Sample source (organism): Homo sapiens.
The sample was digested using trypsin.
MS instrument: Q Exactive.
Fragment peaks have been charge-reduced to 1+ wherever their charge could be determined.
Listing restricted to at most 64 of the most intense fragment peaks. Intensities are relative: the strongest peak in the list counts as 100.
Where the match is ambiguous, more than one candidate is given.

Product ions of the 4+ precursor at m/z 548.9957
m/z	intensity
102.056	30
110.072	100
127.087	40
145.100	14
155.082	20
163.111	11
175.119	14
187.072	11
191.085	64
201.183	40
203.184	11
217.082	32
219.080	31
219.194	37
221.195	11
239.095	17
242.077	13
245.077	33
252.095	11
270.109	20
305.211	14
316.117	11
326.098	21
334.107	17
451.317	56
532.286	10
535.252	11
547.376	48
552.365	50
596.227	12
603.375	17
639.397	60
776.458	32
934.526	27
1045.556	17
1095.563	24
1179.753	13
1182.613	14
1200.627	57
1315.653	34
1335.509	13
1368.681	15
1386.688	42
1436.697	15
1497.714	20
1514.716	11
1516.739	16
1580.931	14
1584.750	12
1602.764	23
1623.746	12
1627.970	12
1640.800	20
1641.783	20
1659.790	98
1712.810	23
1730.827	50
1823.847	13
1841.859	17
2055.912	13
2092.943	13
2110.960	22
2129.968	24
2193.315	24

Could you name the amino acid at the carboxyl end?
Residue: lysine (K).

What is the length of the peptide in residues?
Residue count: 18.

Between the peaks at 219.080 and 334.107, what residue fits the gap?
Here the gap is 115.027, a match for aspartate (D) with its residue mass of 115.027.

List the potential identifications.
M(+15.99)ADEAGSEADHEGTHSTK(+304.21)
Confidence: firm, 99%
Other candidates: nothing close

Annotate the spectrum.
451.32 (y1), 552.37 (y2), 639.40 (y3), 776.46 (y4), 934.53 (y6), 532.29 (y7^2), 1200.63 (y8), 1315.65 (y9), 1386.69 (y10), 1602.76 (y12), 1659.79 (y13), 1730.83 (y14), 219.08 (b2), 334.11 (b3), 1045.56 (y7-18), 1182.61 (y8-18), 1368.68 (y10-18), 1497.71 (y11-18), 1584.75 (y12-18), 1641.78 (y13-18), 1712.81 (y14-18), 1841.86 (y15-18), 155.08 (b2-64), 270.11 (b3-64), 191.09 (a2), 187.07 (internal AD), 217.08 (internal SE), 245.08 (internal DE), 102.06 (immonium E), 110.07 (immonium H), 305.21 (tag ion)